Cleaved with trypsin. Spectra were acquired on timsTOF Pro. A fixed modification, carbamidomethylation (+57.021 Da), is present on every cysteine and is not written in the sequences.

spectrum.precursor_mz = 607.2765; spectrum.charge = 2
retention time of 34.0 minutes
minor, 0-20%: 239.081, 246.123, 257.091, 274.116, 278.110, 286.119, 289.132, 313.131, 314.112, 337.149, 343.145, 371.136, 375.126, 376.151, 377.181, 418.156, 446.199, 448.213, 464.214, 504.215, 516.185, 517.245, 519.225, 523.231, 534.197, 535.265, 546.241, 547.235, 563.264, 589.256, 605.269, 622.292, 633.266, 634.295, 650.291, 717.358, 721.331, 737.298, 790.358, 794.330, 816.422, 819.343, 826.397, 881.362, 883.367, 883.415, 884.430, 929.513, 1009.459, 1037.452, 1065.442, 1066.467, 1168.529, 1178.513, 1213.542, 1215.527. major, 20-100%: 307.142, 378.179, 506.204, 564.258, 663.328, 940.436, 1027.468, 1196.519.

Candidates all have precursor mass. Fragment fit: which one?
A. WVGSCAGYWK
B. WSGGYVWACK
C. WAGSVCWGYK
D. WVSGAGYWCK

B, i.e. WSGGYVWACK.

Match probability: 99%
Peak labels: a2 (246.12), b2 (274.12), y2-H2O (289.13), y2 (307.14), b3-H2O (313.13), int. GGYV (377.18), y3 (378.18), int. WAC (418.16), y4-NH3 (547.24), y4 (564.26), b6 (650.29), y5 (663.33), y6 (826.40), y7 (883.42), y8 (940.44), y9-H2O (1009.46), y9 (1027.47), p (1213.54)